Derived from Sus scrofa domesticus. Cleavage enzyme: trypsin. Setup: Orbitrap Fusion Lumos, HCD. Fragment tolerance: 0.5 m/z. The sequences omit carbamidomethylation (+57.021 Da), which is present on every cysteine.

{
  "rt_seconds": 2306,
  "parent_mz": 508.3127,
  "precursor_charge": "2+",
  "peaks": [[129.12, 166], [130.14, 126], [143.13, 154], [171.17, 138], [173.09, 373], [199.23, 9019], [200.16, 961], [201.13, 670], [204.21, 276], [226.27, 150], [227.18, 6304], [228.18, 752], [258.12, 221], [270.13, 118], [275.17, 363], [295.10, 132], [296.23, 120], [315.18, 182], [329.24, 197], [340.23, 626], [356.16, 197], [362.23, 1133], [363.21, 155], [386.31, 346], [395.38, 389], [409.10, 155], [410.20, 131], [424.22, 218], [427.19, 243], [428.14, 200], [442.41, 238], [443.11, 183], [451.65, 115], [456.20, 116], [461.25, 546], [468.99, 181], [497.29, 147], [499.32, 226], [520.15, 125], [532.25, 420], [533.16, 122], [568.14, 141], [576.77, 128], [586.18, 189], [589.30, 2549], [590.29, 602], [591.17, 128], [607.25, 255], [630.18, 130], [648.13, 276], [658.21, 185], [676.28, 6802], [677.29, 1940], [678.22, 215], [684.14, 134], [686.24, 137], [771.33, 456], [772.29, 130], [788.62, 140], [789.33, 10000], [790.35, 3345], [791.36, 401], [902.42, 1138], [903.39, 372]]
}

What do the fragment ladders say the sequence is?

Since the precursor at m/z 508.3127 has charge 2+, its neutral mass is 1014.611 Da.

y ions in order from the C-terminus, measured from water plus a proton (19.018):
y2 204.21: +185.19 = a gap consistent with A + N, or G + K/Q
y3 275.17: +70.96 = A
y4 362.23: +87.06 = S
y5 461.25: +99.02 = V
y6 532.25: +71.00 = A
y7 589.30: +57.05 = G
y8 676.28: +86.98 = S
y9 789.33: +113.05 = L/I
y10 902.42: +113.09 = L/I
Final y -> MH+: 113.20 = L/I

b-ion ladder, read starting at the N-terminus, from a single proton (1.007):
b2 227.18: +226.17 = a gap consistent with E + P, or L/I + L/I
b3 340.23: +113.05 = L/I
b4 427.19: +86.96 = S

These singly charged ions give only part of the sequence: LLLSGAVSA[185.19]. L stands for leucine or isoleucine, which have the same mass.

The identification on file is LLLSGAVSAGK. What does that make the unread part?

185.19 = GK (calculated 185.116)
Peptide mass: 1014.607 Da (calculated).

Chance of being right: 0.99
Identified fragments: 199.23 [a2], 204.21 [y2], 227.18 [b2], 258.12 [y3-NH3], 275.17 [y3], 340.23 [b3], 362.23 [y4], 363.21 [y4 iso1], 395.38 [y9++], 427.19 [b4], 461.25 [y5], 499.32 [precursor-H2O++], 532.25 [y6], 533.16 [y6 iso1], 589.30 [y7], 590.29 [y7 iso1], 676.28 [y8], 677.29 [y8 iso1], 771.33 [y9-H2O], 772.29 [y9-H2O iso1], 789.33 [y9], 790.35 [y9 iso1], 902.42 [y10], 903.39 [y10 iso1]